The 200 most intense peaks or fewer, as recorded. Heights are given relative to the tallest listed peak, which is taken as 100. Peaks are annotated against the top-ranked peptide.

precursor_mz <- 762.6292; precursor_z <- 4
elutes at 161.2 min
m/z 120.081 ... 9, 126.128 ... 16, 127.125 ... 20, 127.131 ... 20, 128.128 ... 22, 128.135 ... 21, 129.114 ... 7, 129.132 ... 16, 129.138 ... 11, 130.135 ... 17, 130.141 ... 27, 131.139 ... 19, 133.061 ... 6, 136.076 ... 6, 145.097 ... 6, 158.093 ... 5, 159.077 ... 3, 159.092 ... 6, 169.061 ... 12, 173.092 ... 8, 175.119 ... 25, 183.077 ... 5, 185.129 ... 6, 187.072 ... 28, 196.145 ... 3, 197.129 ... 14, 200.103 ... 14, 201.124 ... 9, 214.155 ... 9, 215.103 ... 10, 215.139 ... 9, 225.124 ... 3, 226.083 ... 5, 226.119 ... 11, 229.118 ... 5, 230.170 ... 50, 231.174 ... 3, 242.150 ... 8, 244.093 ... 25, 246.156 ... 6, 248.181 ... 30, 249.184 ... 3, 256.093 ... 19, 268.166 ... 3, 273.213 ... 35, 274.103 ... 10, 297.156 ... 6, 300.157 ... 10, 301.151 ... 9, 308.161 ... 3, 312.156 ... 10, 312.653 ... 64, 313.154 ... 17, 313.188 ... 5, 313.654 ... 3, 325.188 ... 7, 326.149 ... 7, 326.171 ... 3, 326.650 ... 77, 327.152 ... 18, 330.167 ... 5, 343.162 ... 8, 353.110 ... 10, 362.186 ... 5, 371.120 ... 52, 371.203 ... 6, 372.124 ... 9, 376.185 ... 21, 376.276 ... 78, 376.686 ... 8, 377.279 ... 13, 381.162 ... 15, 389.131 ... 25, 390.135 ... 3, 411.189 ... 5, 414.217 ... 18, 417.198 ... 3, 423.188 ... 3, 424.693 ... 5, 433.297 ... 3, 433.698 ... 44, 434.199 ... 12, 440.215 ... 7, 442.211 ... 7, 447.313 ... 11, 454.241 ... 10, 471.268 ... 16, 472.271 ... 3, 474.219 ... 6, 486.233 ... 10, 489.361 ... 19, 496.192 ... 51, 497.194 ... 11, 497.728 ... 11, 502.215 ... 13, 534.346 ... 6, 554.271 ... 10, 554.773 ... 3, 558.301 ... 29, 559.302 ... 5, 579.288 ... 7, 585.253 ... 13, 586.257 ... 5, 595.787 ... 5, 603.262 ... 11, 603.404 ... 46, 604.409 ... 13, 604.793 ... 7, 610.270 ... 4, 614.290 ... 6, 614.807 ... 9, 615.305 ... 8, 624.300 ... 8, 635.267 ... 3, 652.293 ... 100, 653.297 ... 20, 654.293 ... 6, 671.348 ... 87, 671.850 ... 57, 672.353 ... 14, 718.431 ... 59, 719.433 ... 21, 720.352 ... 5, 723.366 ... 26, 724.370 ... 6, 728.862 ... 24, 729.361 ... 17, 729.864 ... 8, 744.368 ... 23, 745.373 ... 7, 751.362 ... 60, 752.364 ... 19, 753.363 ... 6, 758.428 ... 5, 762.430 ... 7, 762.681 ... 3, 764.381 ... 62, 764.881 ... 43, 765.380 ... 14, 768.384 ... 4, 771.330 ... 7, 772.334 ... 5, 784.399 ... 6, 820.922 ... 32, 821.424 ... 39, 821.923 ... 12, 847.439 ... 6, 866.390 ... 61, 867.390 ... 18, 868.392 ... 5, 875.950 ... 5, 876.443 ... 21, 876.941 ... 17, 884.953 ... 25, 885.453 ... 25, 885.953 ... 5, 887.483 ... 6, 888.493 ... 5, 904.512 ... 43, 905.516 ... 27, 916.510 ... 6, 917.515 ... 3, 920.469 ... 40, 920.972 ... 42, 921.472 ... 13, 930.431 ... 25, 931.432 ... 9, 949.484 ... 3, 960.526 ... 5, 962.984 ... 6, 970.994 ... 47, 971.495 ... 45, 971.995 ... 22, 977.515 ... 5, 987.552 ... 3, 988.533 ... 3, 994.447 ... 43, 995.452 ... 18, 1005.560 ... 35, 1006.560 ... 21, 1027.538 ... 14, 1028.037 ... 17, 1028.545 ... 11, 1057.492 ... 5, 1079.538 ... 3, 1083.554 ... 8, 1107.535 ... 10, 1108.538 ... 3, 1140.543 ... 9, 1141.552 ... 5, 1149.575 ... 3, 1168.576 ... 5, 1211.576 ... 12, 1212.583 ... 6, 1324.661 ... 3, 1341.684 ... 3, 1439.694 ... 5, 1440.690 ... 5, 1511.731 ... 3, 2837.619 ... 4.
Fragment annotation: 126.128 = tag reporter | 127.125 = tag reporter | 127.131 = tag reporter | 128.128 = tag reporter | 128.135 = tag reporter | 129.114 = imm R | 129.132 = tag reporter | 129.138 = tag reporter | 130.135 = tag reporter | 130.141 = tag reporter | 131.139 = tag reporter | 145.097 = int TA-28 | 158.093 = y1-17 | 159.077 = int AD-28 | 173.092 = int TA | 175.119 = y1 | 185.129 = int LA | 187.072 = int AD | 197.129 = int LT-18 | 200.103 = int AQ | 201.124 = int DL-28 | 214.155 = int QL-28 | 215.103 = int VD | 215.139 = int LT | 226.119 = int PQ | 229.118 = int DL | 230.170 = intact tag | 231.174 = intact tag 13C | 242.150 = int QL | 244.093 = int DQ | 246.156 = y2 | 256.093 = int GES-18 | 274.103 = int GES | 297.156 = int PQA | 300.157 = int LAD | 301.151 = int TAQ | 313.188 = int AQL | 326.650 = b3^2 | 327.152 = b3^2 13C | 343.162 = int VDQ | 371.203 = int DRV | 376.185 = b4^2 | 376.686 = b4^2 13C | 381.162 = b1 | 424.693 = b5-18^2 | 433.698 = b5^2 | 434.199 = b5^2 13C | 454.241 = y4-17 | 471.268 = y4 | 472.271 = y4 13C | 486.233 = int DRVD | 496.192 = b2 | 497.194 = b2 13C | 497.728 = b6^2 | 554.271 = b7^2 | 554.773 = b7^2 13C | 558.301 = y5 | 559.302 = y5 13C | 579.288 = y11^2 | 595.787 = b8-18^2 | 604.793 = b8^2 | 614.807 = y12^2 | 615.305 = y12^2 13C | 624.300 = a3 | 635.267 = b3-17 | 652.293 = b3 | 653.297 = b3 13C | 671.348 = y13^2 | 671.850 = y13^2 13C | 672.353 = y13^2 13C2 | 720.352 = y14-17^2 | 723.366 = a4 | 724.370 = a4 13C | 728.862 = y14^2 | 729.361 = y14^2 13C | 729.864 = y14^2 13C2 | 744.368 = y7 | 745.373 = y7 13C | 751.362 = b4 | 752.364 = b4 13C | 753.363 = b4 13C2 | 764.381 = y15^2 | 764.881 = y15^2 13C | 765.380 = y15^2 13C2 | 820.922 = y16^2 | 821.424 = y16^2 13C | 821.923 = y16^2 13C2 | 866.390 = b5 | 867.390 = b5 13C | 868.392 = b5 13C2 | 875.950 = y17-18^2 | 876.443 = y17-17^2 | 876.941 = y17-17^2 13C | 884.953 = y17^2 | 885.453 = y17^2 13C | 885.953 = y17^2 13C2 | 920.469 = y18^2 | 920.972 = y18^2 13C | 921.472 = y18^2 13C2 | 930.431 = y9 | 931.432 = y9 13C | 970.994 = y19^2 | 971.495 = y19^2 13C | 971.995 = y19^2 13C2 | 994.447 = b6 | 995.452 = b6 13C | 1027.538 = y20^2 | 1028.037 = y20^2 13C | 1028.545 = y20^2 13C2 | 1079.538 = b18-17^2 | 1107.535 = b7 | 1108.538 = b7 13C | 1140.543 = y11-17 | 1141.552 = y11-17 13C | 1211.576 = y12-17 | 1212.583 = y12-17 13C | 1324.661 = y13-17 | 1341.684 = y13 | 1439.694 = y14-17 | 1440.690 = y14-17 13C
Hits:
  [TMT6plex]-C[Trioxidation]DRVDQLTAQLADLAARGEGESPQAR, probability 0.90
Molecular formula: C120[13C]4H208N39[15N]O47S
Theoretical neutral mass: 3046.4941 Da
Precursor error: -2.1 ppm
Share of listed intensity explained: 69%
Cleavages seen: 21 of 25
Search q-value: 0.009
Source protein: Vinculin (VCL, P18206)
Species: Homo sapiens
Measured neutral mass: 3046.488 Da
Order taken from the database: A16-R17, G18-E19, G20-E21, P23-Q24

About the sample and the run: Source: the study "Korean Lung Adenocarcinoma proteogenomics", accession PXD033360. The analysed material came from Homo sapiens. Conditions of this sample: material: lung tissue; clinical group: never-smoker lung adenocarcinoma without EGFR or ALK alteration; extract: tryptic peptides, high-pH reversed-phase fraction, global proteome; fraction: 3. The proteins had been digested by trypsin. Fragmentation: HCD; instrument: Q Exactive.